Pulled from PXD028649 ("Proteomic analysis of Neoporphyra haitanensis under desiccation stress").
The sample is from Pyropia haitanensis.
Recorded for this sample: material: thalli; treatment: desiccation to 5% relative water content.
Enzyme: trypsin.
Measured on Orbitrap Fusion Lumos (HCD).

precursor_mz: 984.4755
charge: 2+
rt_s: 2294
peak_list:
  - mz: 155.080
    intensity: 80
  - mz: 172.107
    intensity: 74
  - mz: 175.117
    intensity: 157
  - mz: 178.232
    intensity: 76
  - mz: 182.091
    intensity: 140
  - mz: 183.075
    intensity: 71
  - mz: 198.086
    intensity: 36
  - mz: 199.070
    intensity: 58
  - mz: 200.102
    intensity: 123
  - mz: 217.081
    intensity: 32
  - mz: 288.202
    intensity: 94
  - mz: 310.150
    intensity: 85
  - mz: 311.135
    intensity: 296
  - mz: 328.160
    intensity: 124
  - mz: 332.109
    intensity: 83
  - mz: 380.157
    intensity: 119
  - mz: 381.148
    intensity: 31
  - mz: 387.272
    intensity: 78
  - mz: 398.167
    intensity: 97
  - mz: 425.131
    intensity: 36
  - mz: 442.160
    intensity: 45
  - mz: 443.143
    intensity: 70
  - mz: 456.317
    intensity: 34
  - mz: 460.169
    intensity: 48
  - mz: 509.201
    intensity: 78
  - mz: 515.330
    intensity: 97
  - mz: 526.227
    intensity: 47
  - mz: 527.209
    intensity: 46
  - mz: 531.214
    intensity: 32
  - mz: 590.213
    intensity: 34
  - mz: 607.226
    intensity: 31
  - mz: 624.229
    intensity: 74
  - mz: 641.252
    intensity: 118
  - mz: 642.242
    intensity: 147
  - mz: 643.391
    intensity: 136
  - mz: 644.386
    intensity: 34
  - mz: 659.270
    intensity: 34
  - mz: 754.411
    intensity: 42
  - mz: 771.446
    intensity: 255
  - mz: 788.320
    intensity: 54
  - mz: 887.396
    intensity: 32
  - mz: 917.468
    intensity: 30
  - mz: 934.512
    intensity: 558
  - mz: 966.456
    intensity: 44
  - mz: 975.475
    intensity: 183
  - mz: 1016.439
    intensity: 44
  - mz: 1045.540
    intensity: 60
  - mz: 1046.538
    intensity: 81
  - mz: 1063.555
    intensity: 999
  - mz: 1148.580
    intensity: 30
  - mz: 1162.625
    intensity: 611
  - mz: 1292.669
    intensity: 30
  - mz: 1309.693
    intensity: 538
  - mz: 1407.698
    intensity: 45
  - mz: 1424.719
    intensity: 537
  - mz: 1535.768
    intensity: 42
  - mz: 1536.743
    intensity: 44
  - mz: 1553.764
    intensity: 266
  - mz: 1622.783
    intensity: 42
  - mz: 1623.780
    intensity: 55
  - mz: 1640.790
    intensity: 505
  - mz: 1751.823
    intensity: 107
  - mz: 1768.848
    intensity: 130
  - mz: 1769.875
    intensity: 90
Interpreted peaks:
y1: 175.117
y2: 288.202
y3: 387.272
y4: 515.330
y5: 643.391
y6: 771.446
y7: 934.512
y8: 1063.555
y9: 1162.625
y10: 1309.693
y11: 1424.719
y12: 1553.764
y13: 1640.790
y14: 1768.848
b2: 200.102
b3: 328.160
b6: 659.270
y6-NH3: 754.411
y8-H2O: 1045.540
y8-NH3: 1046.538
y10-NH3: 1292.669
y11-NH3: 1407.698
y12-H2O: 1535.768
y12-NH3: 1536.743
y13-H2O: 1622.783
y13-NH3: 1623.780
y14-NH3: 1751.823
b2-H2O: 182.091
b2-NH3: 183.075
b3-H2O: 310.150
b3-NH3: 311.135
b4-NH3: 398.167
b5-H2O: 526.227
b5-NH3: 527.209
b6-H2O: 641.252
b6-NH3: 642.242
b7-H2O: 788.320
b8-H2O: 887.396
b9-H2O: 1016.439
a2: 172.107
precursor-H2O^2: 975.475
SE-H2O internal: 199.070
SE internal: 217.081
SED internal: 332.109
QSED internal: 460.169
Matches:
1. QAQSEDFVEYQQQVLR (prob. 99%)
Modified residues: none | Theoretical neutral mass: 1966.9385 Da | Precursor error: -1.0 ppm | Backbone bonds with an ion: 14 of 15 | Protein match: glycine hydroxymethyltransferase (A0A344TAZ9)